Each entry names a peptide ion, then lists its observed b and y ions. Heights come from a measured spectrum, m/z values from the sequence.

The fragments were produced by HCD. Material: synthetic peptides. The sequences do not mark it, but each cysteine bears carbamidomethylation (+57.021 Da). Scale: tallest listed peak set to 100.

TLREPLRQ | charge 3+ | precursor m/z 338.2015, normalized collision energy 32
147.076 15 y1
186.124 3 b3++
215.139 6 b2
250.645 3 b4++
257.161 4 y4++
303.178 33 y2
371.240 26 b3
399.733 57 y6++
416.262 32 y3
433.764 15 b7++
456.275 100 y7++
500.283 16 b4
513.314 55 y4
597.336 4 b5
642.357 15 y5

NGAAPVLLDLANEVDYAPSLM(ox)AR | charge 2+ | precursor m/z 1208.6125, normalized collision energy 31
172.072 19 b2
175.119 10 y1
243.109 70 b3
246.156 7 y2
314.146 38 b4
393.191 11 y3
411.199 8 b5
506.276 3 y4
510.267 11 b6
593.308 5 y5
623.351 12 b7
690.360 100 y6
736.435 11 b8
761.397 36 y7
851.462 11 b9
924.461 32 y8
964.546 5 b10
1035.583 5 b11
1039.488 34 y9
1052.043 3 y19++
1138.556 20 y10
1267.599 12 y11
1278.669 6 b13
1381.642 28 y12
1452.679 29 y13
1565.763 13 y14
1680.790 26 y15
1906.958 5 y17

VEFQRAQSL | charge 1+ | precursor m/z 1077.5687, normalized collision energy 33
229.118 38 b2
376.187 23 b3
504.245 13 b4
574.331 14 y5
660.346 48 b5
731.383 23 b6
849.458 100 y7
859.442 21 b7
946.474 15 b8

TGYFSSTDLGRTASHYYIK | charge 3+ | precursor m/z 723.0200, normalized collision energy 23
147.113 1 y1
159.076 7 b2
322.140 35 b3
469.208 7 b4
556.240 4 b5
598.315 3 y10++
654.857 6 y11++
712.370 5 y12++
762.894 9 y13++
806.410 29 y14++
810.414 1 y6
849.926 96 y15++
923.460 100 y16++
954.432 2 b17++
1004.992 21 y17++
1010.974 1 b18++
1033.503 12 y18++

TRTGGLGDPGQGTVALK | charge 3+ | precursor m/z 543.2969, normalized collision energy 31
147.113 6 y1
258.156 2 b2
260.197 5 y2
293.669 2 b6++
322.180 2 b7++
331.234 6 y3
358.719 2 y7++
379.693 5 b8++
416.225 1 b4
428.220 2 b9++
430.302 3 y4
435.756 59 y9++
456.730 3 b10++
473.247 9 b5
493.269 2 y10++
520.760 2 b11++
531.350 3 y5
549.270 1 b12++
586.331 10 b6
588.372 28 y6
643.352 14 b7
649.328 1 b14++
716.430 12 y7
758.379 100 b8
773.452 25 y8
870.504 21 y9
912.453 5 b10

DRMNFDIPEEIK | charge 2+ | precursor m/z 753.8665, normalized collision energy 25
147.113 26 y1
260.197 45 y2
272.135 3 b2
389.239 13 y3
495.229 3 b8++
559.750 2 b9++
615.335 66 y5
624.272 11 b10++
664.287 3 b5
680.814 2 b11++
696.353 65 y11++
728.419 57 y6
779.314 90 b6
843.446 3 y7
892.398 100 b7
990.514 2 y8
1118.494 20 b9
1235.598 4 y10
1247.536 70 b10
1360.620 31 b11

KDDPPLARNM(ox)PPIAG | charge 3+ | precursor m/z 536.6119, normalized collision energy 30
147.076 27 y2
244.129 3 b2
277.134 1 b5++
333.676 1 b6++
357.213 2 y4
359.156 17 b3
447.246 2 b8++
454.266 3 y5
456.209 2 b4
504.267 14 b9++
528.287 5 y10++
553.262 1 b5
577.785 100 b10++
626.311 16 b11++
666.346 3 b6
674.838 5 b12++
715.344 1 y7
731.380 34 b13++
766.898 1 b14++
1007.527 2 b9

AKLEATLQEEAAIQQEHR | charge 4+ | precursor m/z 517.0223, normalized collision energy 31
175.119 42 y1
200.139 17 b2
312.178 33 y2
349.172 16 y5++
405.714 31 y6++
441.220 54 y3
441.233 54 y7++
442.266 15 b4
476.752 43 y8++
513.303 19 b5
518.262 5 y13+++
541.273 25 y9++
569.279 60 y4
605.794 52 y10++
614.351 75 b6
669.823 18 y11++
697.338 100 y5
727.435 27 b7
810.422 51 y6
881.459 32 y7
952.496 29 y8
1081.538 8 y9

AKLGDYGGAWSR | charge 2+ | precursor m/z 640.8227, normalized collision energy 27
175.119 5 y1
200.139 67 b2
262.151 4 y2
313.223 26 b3
370.245 5 b4
398.690 1 y7++
448.230 5 y3
485.272 18 b5
519.267 3 y4
541.257 6 y10++
576.289 7 y5
605.304 37 y11++
633.310 35 y6
648.335 6 b6
705.357 2 b7
762.378 1 b8
796.374 44 y7
833.415 2 b9
911.401 14 y8
968.422 80 y9
1019.495 2 b10
1081.506 100 y10
1106.526 1 b11

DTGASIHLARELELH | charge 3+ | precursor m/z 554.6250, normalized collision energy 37
156.077 100 y1
217.082 13 b2
269.161 20 y2
274.103 5 b3
345.140 2 b4
398.203 3 y3
398.719 1 y6++
432.173 1 b5
434.238 3 y7++
490.780 6 y8++
511.287 2 y4
559.309 21 y9++
576.294 1 b11++
615.851 4 y10++
632.836 1 b12++
640.330 1 y5
659.367 10 y11++
682.315 1 b7
694.886 4 y12++
697.357 1 b13++
723.397 14 y13++
796.431 2 y6
867.468 7 y7
980.552 11 y8
1117.611 5 y9

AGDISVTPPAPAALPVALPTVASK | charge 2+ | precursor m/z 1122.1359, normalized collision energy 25
234.145 1 y2
244.093 2 b3
305.182 3 y3
357.177 4 b4
404.250 1 y4
444.209 4 b5
543.277 6 b6
602.351 15 y6
619.379 1 y13++
644.325 22 b7
715.435 3 y7
741.378 4 b8
751.951 1 y16++
786.472 3 y8
800.477 100 y17++
851.001 13 y18++
909.468 6 b10
944.051 1 y20++
982.593 11 y10
1077.557 1 b12
1095.677 2 y11
1148.595 1 b13
1166.714 1 y12
1237.751 1 y13
1261.679 2 b14
1334.804 11 y14
1405.841 1 y15
1457.800 1 b16
1502.894 7 y16
1528.837 1 b17
1599.947 42 y17
1641.921 2 b18
1700.995 6 y18

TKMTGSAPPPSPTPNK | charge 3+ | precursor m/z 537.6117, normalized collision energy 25
147.113 1 y1
230.150 2 b2
278.658 3 y5++
339.168 6 b7++
358.208 4 y3
361.190 2 b3
370.701 4 y7++
387.694 26 b8++
419.227 17 y8++
436.221 8 b9++
459.256 12 y4
462.238 1 b4
467.753 100 y9++
484.747 2 b10++
503.272 2 y10++
519.260 2 b5
528.263 3 b11++
556.309 12 y5
606.292 4 b6
643.341 8 y6
677.329 75 b7
691.343 1 y14++
740.394 54 y7
774.381 8 b8
837.446 40 y8
871.434 1 b9
934.499 7 y9
1055.519 1 b11

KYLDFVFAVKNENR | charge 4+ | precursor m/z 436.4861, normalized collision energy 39
175.119 41 y1
289.162 37 y2
292.166 8 b2
330.675 43 y5++
380.209 28 y6++
405.250 23 b3
415.728 30 y7++
418.204 17 y3
457.245 2 b7++
489.262 28 y8++
520.277 29 b4
532.247 100 y4
660.342 89 y5
667.345 38 b5
759.411 36 y6
766.413 3 b6
830.448 15 y7

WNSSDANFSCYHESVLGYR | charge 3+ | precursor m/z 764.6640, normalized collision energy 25
175.119 2 y1
301.130 16 b2
388.162 4 b3
395.204 4 y3
475.194 1 b4
480.749 1 y8++
508.288 4 y4
562.280 1 y9++
590.221 1 b5
607.356 1 y5
642.296 5 y10++
685.812 19 y11++
694.388 5 y6
816.367 29 y13++
823.431 7 y7
851.886 33 y14++
909.399 25 y15++
952.915 35 y16++
960.490 6 y8
996.431 100 y17++
1053.453 36 y18++
1059.437 1 b18++
1123.553 3 y9
1283.584 1 y10
1370.616 3 y11
1517.684 1 y12